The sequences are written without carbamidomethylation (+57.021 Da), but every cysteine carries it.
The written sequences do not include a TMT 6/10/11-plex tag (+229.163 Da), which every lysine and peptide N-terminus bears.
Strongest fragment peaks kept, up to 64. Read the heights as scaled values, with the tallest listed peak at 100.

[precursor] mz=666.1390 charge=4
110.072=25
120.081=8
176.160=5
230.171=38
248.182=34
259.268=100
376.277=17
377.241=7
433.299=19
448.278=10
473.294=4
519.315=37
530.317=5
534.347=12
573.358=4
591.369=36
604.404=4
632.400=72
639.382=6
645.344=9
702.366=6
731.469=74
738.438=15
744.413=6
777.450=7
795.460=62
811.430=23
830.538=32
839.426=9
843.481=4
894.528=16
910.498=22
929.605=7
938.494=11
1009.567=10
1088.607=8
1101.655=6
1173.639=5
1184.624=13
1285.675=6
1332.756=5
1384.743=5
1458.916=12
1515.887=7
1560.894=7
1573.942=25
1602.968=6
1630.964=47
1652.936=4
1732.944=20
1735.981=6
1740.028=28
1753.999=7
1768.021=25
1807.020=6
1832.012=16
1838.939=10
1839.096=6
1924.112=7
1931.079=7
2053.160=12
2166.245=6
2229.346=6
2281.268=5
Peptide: FAALVVVGDKN[+0.9840]GHVGFGTGK (near certain)
Chemical formula: C114[13C]12H200N27[15N]3O32
Calculated monoisotopic mass: 2660.5259 Da
Precursor error: +0.4 ppm
Bonds covered: 18 of 19
Source protein: Small ribosomal subunit protein uS5 (rpsE, P21467)
Protein positions: 33-52
Protein's organism: Bacillus subtilis
Observed mass: 2660.527 Da
Residues the ladder does not order: G8-D9
Fragment annotation:
110.072=25 [immonium H]
120.081=8 [immonium F]
176.160=5 [n/a]
230.171=38 [whole tag]
248.182=34 [n/a]
259.268=100 [n/a]
376.277=17 [y1]
377.241=7 [b1]
433.299=19 [y2]
448.278=10 [b2]
473.294=4 [int(DK)]
519.315=37 [b3]
530.317=5 [int(GDK)]
534.347=12 [y3]
573.358=4 [y4-18]
591.369=36 [y4]
604.404=4 [a4]
632.400=72 [b4]
639.382=6 [n/a]
645.344=9 [int(GDKN[+0.9840])]
702.366=6 [n/a]
731.469=74 [b5]
738.438=15 [y5]
744.413=6 [n/a]
777.450=7 [y6-18]
795.460=62 [y6]
811.430=23 [n/a]
830.538=32 [b6]
839.426=9 [n/a]
843.481=4 [n/a]
894.528=16 [y7]
910.498=22 [n/a]
929.605=7 [b7]
938.494=11 [n/a]
1009.567=10 [n/a]
1088.607=8 [y9]
1101.655=6 [b9]
1173.639=5 [n/a]
1184.624=13 [n/a]
1285.675=6 [n/a]
1332.756=5 [n/a]
1384.743=5 [n/a]
1458.916=12 [b10]
1515.887=7 [n/a]
1560.894=7 [y11]
1573.942=25 [b11]
1602.968=6 [a12]
1630.964=47 [b12]
1652.936=4 [n/a]
1732.944=20 [y13]
1735.981=6 [n/a]
1740.028=28 [a13]
1753.999=7 [n/a]
1768.021=25 [b13]
1807.020=6 [n/a]
1832.012=16 [y14]
1838.939=10 [n/a]
1839.096=6 [n/a]
1924.112=7 [b15]
1931.079=7 [y15]
2053.160=12 [b16-18]
2166.245=6 [n/a]
2229.346=6 [n/a]
2281.268=5 [n/a]

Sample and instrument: Sample: Bacillus subtilis PY79. Experimental condition: strain: PY79; material: mature spores; extract: high pH reversed-phase peptide fraction; fraction: 7. Protein cleavage by trypsin. Data acquired on Orbitrap Fusion.